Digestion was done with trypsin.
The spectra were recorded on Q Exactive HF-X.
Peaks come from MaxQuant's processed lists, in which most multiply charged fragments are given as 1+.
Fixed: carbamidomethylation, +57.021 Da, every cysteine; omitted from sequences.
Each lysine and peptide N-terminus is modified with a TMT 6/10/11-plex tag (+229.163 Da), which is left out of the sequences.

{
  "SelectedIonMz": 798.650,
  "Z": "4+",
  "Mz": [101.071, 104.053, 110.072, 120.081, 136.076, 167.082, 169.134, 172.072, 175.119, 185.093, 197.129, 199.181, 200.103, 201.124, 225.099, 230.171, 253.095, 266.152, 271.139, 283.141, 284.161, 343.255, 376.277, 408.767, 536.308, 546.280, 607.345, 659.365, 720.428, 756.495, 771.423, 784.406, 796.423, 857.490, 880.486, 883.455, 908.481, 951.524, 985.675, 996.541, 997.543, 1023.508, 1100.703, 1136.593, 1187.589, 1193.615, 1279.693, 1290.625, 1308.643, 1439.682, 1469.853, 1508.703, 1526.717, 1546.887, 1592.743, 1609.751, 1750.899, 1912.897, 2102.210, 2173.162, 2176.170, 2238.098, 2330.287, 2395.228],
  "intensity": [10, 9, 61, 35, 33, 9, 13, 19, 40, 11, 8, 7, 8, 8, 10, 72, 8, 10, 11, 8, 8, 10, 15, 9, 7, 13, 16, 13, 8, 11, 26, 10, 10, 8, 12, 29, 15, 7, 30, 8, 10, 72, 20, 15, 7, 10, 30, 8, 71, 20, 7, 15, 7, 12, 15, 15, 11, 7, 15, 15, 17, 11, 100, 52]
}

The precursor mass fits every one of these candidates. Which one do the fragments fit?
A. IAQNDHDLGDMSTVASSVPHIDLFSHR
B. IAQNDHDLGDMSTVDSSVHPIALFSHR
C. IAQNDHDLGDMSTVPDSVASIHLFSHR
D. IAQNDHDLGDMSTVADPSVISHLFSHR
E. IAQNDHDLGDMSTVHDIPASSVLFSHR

The answer is IAQNDHDLGDMSTVADPSVISHLFSHR, option D. b and y ions matched in the spectrum: 12 for A, 12 for B, 14 for C, 17 for D and 13 for E.

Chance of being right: 0.99
Assigned peaks: 101.071 [immonium Q], 104.053 [immonium M], 110.072 [immonium H], 120.081 [immonium F], 167.082 [int PS-H2O], 175.119 [y1], 185.093 [int PS], 200.103 [int AQ], 201.124 [int TV], 225.099 [int SH], 230.171 [intact tag], 253.095 [int DH], 266.152 [int PSV-H2O], 284.161 [int PSV], 343.255 [b1], 546.280 [y4], 659.365 [y5], 771.423 [b5], 796.423 [y6], 880.486 [a6], 883.455 [y7], 908.481 [b6], 996.541 [y8], 997.543 [y8 isotope], 1023.508 [b7], 1136.593 [b8], 1193.615 [b9], 1279.693 [y11], 1290.625 [b10-H2O], 1308.643 [b10], 1439.682 [b11], 1508.703 [b12-H2O], 1526.717 [b12], 1609.751 [b13-H2O], 1912.897 [b16]